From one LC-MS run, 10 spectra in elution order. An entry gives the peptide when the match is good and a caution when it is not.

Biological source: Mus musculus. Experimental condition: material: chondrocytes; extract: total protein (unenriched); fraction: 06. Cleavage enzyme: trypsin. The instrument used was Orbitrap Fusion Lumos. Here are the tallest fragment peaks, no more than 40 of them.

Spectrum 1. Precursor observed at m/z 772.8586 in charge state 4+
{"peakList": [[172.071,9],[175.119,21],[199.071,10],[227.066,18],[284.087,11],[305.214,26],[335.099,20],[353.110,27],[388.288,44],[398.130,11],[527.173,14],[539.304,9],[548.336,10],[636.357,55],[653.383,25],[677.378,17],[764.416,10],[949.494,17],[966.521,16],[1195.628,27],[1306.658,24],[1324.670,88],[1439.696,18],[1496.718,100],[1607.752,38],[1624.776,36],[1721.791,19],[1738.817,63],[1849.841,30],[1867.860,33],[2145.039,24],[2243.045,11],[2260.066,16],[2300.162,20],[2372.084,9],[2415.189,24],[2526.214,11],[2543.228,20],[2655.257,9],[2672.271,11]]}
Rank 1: EDGNEEDK[TMTpro]ENQGDETQGQQPPQRR, 99%
Modifications: a TMTpro tag on K8
Calculated monoisotopic mass: 3087.4050 Da
Explained intensity: 81%
Organism: Mus musculus
Order not fixed by the main ion series: E1-E6, T15-Q16, G17-Q19, P20-R23
Peak annotations: int GN (172.071); y1 (175.119); b2-H2O (227.066); b3-H2O (284.087); cleaved tag (305.214); b4-H2O (398.130); b5-H2O (527.173); y4-NH3 (539.304); int DK[TMTpro] (548.336); y5-NH3 (636.357); y5 (653.383); int EDK[TMTpro] (677.378); y6-NH3 (764.416); y8-NH3 (949.494); y8 (966.521); y10 (1195.628); y11-H2O (1306.658); y11 (1324.670); y12 (1439.696); y13 (1496.718); y14-NH3 (1607.752); y14 (1624.776); y15-NH3 (1721.791); y15 (1738.817); y16-H2O (1849.841); y16 (1867.860); y17 (2300.162); y18 (2415.189); y19-H2O (2526.214); y20-H2O (2655.257)

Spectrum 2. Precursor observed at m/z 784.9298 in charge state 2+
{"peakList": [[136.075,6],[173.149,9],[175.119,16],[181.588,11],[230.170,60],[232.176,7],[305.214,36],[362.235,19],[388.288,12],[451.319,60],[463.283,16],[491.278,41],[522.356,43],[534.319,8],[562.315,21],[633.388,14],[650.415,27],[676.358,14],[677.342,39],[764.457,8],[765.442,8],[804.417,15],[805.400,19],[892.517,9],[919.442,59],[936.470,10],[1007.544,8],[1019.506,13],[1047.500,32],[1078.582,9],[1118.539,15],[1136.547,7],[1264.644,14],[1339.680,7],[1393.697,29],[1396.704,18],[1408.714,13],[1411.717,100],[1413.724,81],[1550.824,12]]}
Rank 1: [TMTpro]-GEAN[Deamidated]QNQAK[TMTpro], 90%; [TMTpro]-GEANQN[Deamidated]QAK[TMTpro], 10%
Localization is not certain.
Modifications: a TMTpro tag on the N-terminus, deamidation on N4 and a TMTpro tag on K9
Calculated monoisotopic mass: 1567.8451 Da
Explained intensity: 52%
Organism: Mus musculus
Order not fixed by the main ion series: none
Peak annotations (top candidate): cleaved tag (305.214); b1 (362.235); y1 (451.319); a2 (463.283); b2 (491.278); y2 (522.356); a3 (534.319); b3 (562.315); y3-NH3 (633.388); y3 (650.415); b4 (677.342); y4 (764.457); b5 (805.400); y5 (892.517); b6 (919.442); y6 (1007.544); a7 (1019.506); b7 (1047.500); y7 (1078.582); b8 (1118.539)

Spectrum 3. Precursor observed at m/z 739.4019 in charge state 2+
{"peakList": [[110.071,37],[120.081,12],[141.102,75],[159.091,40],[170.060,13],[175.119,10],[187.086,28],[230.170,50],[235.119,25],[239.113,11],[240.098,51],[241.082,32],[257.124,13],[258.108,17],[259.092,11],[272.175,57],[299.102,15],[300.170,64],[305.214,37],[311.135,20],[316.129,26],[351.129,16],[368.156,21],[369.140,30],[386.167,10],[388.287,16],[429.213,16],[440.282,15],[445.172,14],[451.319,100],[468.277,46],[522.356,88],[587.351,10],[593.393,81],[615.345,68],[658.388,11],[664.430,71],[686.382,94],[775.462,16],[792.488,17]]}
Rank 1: LWEEQQAAAK[TMTpro], 99%
Modifications: a TMTpro tag on K10
Calculated monoisotopic mass: 1476.7897 Da
Explained intensity: 46%
Organism: Mus musculus
Order not fixed by the main ion series: L1-W2, E4-Q5
Peak annotations: Imm-W (159.091); a2 (272.175); b2 (300.170); cleaved tag (305.214); int EQQ-H2O (368.156); int EQQ (386.167); b3 (429.213); int WEE (445.172); y1 (451.319); y2 (522.356); y3 (593.393); y4 (664.430); y5-NH3 (775.462); y5 (792.488)

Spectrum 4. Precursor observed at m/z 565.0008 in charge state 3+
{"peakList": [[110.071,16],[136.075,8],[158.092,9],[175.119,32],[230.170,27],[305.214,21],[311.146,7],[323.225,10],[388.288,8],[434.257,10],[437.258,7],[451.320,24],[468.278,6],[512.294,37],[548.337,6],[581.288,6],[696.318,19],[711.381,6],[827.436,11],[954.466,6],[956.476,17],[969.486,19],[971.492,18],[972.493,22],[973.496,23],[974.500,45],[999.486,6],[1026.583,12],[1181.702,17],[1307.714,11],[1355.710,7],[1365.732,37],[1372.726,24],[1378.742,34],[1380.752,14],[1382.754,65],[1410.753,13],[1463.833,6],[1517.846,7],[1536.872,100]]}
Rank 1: [TMTpro]-K[TMTpro]ELSDIAH[Oxidation]R, 75%
Peak annotations: Imm-H (110.071); y1-NH3 (158.092); y1 (175.119); cleaved tag (305.214); y2-NH3 (311.146); y4 (512.294); y7 (827.436); y8 (956.476); b5 (1181.702)

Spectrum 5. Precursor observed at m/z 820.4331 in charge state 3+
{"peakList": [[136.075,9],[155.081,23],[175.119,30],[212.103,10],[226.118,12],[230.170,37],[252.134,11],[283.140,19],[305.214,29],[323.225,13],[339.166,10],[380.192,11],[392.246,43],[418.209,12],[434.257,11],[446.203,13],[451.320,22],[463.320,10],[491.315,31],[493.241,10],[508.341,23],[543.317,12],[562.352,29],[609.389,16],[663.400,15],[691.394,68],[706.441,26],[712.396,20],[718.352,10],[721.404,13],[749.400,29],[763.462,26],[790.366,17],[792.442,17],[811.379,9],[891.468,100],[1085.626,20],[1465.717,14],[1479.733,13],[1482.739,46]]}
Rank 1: GETGALGAPGAPGPPGSPGPAGPTGK[TMTpro], 90%
Modifications: a TMTpro tag on K26
Calculated monoisotopic mass: 2458.2777 Da
Explained intensity: 33%
Organism: Mus musculus
Order not fixed by the main ion series: G1-G13, P14-S17, P18-A21
Peak annotations: int GAP (226.118); int PGP (252.134); int GAPG (283.140); cleaved tag (305.214); int PPGS (339.166); int PGAPG (380.192); y1 (451.320); y2-NH3 (491.315); int PGPPGS (493.241); y2 (508.341); y9²⁺ (543.317); y3 (609.389); y4 (706.441); y13²⁺ (712.396); y5 (763.462); y9 (1085.626)

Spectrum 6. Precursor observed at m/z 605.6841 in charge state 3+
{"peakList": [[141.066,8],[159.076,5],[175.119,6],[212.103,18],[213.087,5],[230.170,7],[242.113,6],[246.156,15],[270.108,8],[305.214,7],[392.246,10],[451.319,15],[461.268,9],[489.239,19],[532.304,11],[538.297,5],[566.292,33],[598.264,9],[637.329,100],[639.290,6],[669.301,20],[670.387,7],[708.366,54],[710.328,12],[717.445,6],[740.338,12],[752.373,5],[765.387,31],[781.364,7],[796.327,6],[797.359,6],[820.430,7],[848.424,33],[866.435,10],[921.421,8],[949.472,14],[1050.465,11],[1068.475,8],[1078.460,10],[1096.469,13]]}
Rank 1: [TMTpro]-VAELEAQVAVEPVR via the M+1 peak, 55%; [TMTpro]-QRRQGSEAALPAAR, 5%
More than one sequence is compatible with the scan.
Peak annotations (top candidate): y1 (175.119); cleaved tag (305.214); y6 (670.387); b4 (717.445)

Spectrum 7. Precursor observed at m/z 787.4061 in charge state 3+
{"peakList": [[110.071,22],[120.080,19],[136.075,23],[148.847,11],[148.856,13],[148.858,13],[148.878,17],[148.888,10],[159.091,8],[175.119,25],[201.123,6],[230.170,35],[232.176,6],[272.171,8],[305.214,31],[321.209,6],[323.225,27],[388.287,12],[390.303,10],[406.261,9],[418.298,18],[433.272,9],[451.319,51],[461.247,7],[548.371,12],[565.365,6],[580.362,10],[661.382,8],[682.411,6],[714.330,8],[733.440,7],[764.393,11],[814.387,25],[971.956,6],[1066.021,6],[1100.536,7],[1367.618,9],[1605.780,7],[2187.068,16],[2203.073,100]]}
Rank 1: [TMTpro]-LLSDSLPPSTGTFQEAQSR plus a sodium ion in place of a proton (+21.982 Da), site not determined, 40%
Peak annotations: Imm-F (120.080); y1 (175.119); cleaved tag (305.214); a1 (390.303); b1 (418.298); y4 (461.247); y13²⁺ (714.330); b4 (733.440); y15²⁺ (814.387); y18²⁺ (971.956)

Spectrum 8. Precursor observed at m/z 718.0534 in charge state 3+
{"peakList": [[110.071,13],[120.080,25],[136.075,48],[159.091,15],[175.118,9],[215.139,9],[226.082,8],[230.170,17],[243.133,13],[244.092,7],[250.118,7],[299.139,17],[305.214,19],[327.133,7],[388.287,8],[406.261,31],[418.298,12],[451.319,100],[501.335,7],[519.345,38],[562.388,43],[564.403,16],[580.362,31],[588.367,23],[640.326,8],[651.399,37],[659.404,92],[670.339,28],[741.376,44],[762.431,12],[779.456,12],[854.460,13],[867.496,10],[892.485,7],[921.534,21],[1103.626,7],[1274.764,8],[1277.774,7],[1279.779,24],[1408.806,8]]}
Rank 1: [TMTpro]-TIC[Trioxidation]AILENYQAEK[TMTpro], 90%
Modifications: a TMTpro tag on the N-terminus, trioxidation on C3 and a TMTpro tag on K13
Calculated monoisotopic mass: 2151.1379 Da
Explained intensity: 53%
Organism: Mus musculus
Order not fixed by the main ion series: L6-Y9
Peak annotations: Imm-Y (136.075); int LE-CO (215.139); int EN-H2O (226.082); int LE (243.133); int EN (244.092); cleaved tag (305.214); b1 (406.261); y1 (451.319); b2-H2O (501.335); b2 (519.345); y2 (580.362); y3 (651.399); b3 (670.339); b4 (741.376); y4-NH3 (762.431); y4 (779.456); b5 (854.460)

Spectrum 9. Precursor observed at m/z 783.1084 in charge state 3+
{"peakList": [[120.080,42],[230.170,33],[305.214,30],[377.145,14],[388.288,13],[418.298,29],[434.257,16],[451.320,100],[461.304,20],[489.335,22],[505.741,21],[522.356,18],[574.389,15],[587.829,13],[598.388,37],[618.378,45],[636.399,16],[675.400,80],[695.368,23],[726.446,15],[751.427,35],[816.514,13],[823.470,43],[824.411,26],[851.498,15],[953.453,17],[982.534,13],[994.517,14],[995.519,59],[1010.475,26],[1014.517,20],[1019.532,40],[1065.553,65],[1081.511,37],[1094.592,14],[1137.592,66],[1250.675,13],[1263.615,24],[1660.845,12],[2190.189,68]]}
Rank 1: [TMTpro]-GVLLEIEDLQANQFK[TMTpro] with a sodium ion in place of a proton (+21.982 Da); the site is not settled, 90%
Organism: Mus musculus
Peak annotations: Imm-F (120.080); cleaved tag (305.214); y1 (451.320); b2 (461.304); b3 (574.389); y2 (598.388); y3 (726.446); b5 (816.514); y4-NH3 (823.470); y11 (1660.845)

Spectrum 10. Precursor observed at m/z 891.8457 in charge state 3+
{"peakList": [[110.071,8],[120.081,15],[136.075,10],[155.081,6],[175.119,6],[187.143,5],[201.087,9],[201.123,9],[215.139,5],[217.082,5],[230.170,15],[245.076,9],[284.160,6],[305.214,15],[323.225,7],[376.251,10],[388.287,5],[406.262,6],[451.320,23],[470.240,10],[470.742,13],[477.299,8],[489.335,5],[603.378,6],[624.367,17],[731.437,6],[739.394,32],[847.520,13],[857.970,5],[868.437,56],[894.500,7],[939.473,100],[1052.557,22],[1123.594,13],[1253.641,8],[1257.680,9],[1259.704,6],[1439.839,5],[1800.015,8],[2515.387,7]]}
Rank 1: [TMTpro]-IIEQC[Trioxidation]LNK[TMTpro]MPPGEIK[TMTpro], 35%
Peak annotations: cleaved tag (305.214); y1 (451.320); y5 (847.520); b5 (939.473); b6 (1052.557)